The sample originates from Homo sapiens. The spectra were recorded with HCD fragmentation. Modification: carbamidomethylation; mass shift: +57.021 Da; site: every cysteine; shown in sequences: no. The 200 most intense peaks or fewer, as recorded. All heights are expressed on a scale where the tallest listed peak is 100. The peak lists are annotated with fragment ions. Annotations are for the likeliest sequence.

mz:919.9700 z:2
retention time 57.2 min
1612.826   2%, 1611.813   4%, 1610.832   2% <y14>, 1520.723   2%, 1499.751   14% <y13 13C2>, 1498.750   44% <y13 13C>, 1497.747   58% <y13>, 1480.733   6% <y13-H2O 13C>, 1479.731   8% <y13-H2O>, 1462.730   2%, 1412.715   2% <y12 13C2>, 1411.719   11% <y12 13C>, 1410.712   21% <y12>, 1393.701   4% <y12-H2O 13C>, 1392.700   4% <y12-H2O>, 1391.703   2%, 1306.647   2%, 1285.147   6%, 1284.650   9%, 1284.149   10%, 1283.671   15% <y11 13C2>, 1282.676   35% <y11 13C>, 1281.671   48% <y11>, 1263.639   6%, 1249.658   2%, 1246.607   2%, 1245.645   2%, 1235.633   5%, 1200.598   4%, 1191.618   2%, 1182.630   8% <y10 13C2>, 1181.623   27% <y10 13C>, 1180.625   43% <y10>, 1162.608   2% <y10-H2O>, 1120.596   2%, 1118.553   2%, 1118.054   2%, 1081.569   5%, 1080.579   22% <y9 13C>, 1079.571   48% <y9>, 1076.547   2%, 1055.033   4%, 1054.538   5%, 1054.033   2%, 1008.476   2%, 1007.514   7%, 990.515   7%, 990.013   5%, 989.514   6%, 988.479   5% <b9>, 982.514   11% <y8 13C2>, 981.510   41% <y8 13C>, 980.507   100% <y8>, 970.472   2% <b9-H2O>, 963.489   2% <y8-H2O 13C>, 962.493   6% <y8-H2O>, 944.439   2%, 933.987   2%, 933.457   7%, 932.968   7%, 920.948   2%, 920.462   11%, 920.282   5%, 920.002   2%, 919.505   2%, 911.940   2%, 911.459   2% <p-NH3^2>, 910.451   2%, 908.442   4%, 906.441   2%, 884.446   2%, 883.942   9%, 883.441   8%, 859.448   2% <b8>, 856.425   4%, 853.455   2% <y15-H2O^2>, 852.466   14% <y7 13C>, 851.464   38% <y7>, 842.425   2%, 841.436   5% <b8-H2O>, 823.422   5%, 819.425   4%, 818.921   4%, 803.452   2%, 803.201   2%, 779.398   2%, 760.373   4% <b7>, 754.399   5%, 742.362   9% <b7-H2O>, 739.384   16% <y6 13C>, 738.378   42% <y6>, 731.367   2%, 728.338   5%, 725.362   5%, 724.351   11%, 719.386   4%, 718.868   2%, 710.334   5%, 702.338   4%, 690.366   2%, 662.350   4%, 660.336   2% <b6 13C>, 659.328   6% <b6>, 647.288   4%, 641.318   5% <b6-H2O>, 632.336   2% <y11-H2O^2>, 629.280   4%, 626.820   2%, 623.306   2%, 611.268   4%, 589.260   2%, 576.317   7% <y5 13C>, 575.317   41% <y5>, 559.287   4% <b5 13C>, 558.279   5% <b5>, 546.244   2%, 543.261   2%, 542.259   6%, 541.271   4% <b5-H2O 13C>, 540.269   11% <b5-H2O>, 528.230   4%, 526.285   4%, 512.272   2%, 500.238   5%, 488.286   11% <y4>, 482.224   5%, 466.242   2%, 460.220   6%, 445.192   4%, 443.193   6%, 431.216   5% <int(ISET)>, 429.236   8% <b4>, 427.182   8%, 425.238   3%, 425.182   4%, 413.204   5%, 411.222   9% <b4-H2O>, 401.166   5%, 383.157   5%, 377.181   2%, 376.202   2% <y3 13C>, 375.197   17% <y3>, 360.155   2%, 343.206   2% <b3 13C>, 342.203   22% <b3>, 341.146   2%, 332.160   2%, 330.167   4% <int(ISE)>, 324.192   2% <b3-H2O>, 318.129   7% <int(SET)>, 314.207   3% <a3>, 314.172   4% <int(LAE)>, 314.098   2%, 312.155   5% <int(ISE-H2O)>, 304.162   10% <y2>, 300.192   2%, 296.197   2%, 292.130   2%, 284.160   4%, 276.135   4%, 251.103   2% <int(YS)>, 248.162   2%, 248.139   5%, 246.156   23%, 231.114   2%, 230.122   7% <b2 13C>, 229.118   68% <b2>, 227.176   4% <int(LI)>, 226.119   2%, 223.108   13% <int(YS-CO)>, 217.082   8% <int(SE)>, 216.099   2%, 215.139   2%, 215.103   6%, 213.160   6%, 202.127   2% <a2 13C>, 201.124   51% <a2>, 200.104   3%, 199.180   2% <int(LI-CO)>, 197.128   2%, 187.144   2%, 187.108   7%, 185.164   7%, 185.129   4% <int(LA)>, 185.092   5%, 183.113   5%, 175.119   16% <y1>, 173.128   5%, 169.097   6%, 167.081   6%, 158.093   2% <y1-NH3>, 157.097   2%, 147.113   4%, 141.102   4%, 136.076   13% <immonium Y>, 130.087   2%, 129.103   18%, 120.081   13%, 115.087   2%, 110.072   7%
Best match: DLISETTVELYSLAER (0.99)
PTMs: none
Formula: C80H131N19O30
Calculated monoisotopic mass: 1837.9309 Da
Backbone bonds with an ion: 14 of 15
Protein's organism: Homo sapiens
Neutral mass: 1837.925 Da
Order not fixed by the main ion series: D1-L2